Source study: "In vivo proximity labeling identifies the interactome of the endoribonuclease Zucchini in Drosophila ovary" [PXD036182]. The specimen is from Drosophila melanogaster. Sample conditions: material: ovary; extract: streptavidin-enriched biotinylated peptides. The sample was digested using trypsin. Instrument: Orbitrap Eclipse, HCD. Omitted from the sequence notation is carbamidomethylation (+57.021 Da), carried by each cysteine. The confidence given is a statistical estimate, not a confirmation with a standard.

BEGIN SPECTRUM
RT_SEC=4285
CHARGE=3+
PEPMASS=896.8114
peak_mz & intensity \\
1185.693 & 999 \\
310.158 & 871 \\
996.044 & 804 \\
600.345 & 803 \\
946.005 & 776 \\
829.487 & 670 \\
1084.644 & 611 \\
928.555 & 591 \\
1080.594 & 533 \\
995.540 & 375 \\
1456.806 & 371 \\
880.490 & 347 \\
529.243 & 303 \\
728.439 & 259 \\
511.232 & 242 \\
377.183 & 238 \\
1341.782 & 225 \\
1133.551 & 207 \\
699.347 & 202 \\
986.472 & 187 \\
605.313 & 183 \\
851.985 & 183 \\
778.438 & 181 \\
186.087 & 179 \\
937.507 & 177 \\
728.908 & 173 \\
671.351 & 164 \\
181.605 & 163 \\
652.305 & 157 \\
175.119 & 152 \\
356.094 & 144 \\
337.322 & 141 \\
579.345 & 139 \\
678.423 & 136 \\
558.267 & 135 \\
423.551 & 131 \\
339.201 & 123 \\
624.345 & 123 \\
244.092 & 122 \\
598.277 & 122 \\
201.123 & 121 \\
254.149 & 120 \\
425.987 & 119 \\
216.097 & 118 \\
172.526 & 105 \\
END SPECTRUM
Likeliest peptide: SSK(bio)GLVMGFVDGVTGVVTKPVTGAR - high
Modifications: biotinylation on K3
Formula: C118H198N32O35S2
Theoretical neutral mass: 2687.4139 Da
Bonds covered: 15 of 24
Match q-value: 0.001
Source protein: Intermembrane lipid transfer protein Vps13 (Vps13, A1Z713)
Residues: 3094-3118
Taxon: Drosophila melanogaster
Order not shown by the fragments: S1-K3, G4-L5, G12-V13, G15-V16, P20-A24
What each peak is: 175.119 (y1), 600.345 (y6), 728.439 (y7), 829.487 (y8), 928.555 (y9), 1084.644 (y11), 1185.693 (y12), 1341.782 (y14), 1456.806 (y15), 728.908 (y15++), 778.438 (y16++), 880.490 (y18++), 946.005 (y19++), 995.540 (y20++), 1080.594 (y22++), 529.243 (b3), 699.347 (b5), 986.472 (b8), 1133.551 (b9), 511.232 (b3-H2O), 558.267 (b9-H2O++), 671.351 (a5), 201.123 (internal-VT), 996.044 (y20++ iso1)